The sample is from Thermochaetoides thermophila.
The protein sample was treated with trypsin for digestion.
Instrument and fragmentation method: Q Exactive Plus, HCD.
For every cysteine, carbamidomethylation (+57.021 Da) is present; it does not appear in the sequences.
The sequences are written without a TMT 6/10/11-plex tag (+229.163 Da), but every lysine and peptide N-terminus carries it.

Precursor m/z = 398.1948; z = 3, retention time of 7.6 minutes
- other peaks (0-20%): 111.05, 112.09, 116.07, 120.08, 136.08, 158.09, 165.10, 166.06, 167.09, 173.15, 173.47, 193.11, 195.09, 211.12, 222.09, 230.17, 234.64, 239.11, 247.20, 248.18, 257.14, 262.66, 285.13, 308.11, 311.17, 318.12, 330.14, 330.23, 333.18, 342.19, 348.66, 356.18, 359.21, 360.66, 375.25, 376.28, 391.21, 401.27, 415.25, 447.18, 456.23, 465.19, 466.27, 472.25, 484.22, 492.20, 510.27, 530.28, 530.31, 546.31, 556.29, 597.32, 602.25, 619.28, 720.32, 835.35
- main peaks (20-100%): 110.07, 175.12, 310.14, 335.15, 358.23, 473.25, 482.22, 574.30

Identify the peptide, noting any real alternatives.
QDTHFCR (99%)

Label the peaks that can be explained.
110.07 is imm(H); 112.09 is imm(R-NH3); 120.08 is imm(F); 158.09 is y_1-NH3; 175.12 is y_1; 211.12 is internal-TH-CO; 230.17 is intact tag; 239.11 is internal-TH; 257.14 is internal-HF-CO; 285.13 is internal-HF; 308.11 is internal-FC; 310.14 is y_4^2+; 318.12 is y_2-NH3; 330.23 is a_1; 335.15 is y_2; 356.18 is b_4^2+; 358.23 is b_1; 360.66 is y_5^2+; 456.23 is b_2-NH3; 465.19 is y_3-NH3; 473.25 is b_2; 482.22 is y_3; 546.31 is a_3; 556.29 is b_3-H2O; 574.30 is b_3; 602.25 is y_4-NH3; 619.28 is y_4; 720.32 is y_5; 835.35 is y_6

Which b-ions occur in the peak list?
b1, b2, b3 and b4.

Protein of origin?
Reverse transcriptase domain-containing protein (CTHT_0008870, G0S062, Chaetomium thermophilum), residues 824 to 830.

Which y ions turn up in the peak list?
y1, y2, y3, y4, y5 and y6.

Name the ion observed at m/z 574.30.
m/z 574.30 is due to b_3, that is, the first 3 residues (QDT), charge 1+.